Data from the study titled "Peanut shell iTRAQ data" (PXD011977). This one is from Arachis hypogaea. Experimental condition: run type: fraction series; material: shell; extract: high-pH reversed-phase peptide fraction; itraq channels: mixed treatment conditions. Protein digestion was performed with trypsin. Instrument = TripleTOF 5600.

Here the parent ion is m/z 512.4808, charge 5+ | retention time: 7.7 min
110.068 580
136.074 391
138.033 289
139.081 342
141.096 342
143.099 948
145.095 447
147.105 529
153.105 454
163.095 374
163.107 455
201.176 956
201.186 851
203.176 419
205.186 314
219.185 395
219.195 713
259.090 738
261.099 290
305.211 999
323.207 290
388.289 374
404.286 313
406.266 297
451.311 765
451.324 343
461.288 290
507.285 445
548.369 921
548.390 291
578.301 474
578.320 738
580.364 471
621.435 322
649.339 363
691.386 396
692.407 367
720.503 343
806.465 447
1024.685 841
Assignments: 451.32 is y1; 580.36 is y2; 806.47 is y4; 507.29 is b2; 578.30 is b3; 649.34 is b4; 691.39 is y3-H2O
Best candidate: (itraq8)-DSAANEAVEK(itraq8)EPEEK(itraq8)
Certainty: very likely, 90%
Other contenders: none found
PTMs: an iTRAQ 8-plex tag on the N-terminus, an iTRAQ 8-plex tag on K10 and an iTRAQ 8-plex tag on K15
Precursor mass error: +1.4 ppm
Explained intensity: 15%
Bond coverage: 6 of 14
From protein: Hyaluronan/mRNA-binding protein domain-containing protein (Ahy_A09g045974, A0A445BNJ1)
Residues: 223-237
Species: Arachis hypogaea
Precursor neutral mass: 2557.368 Da
Order not fixed by the main ion series: D1-S2, N5-E11, P12-E13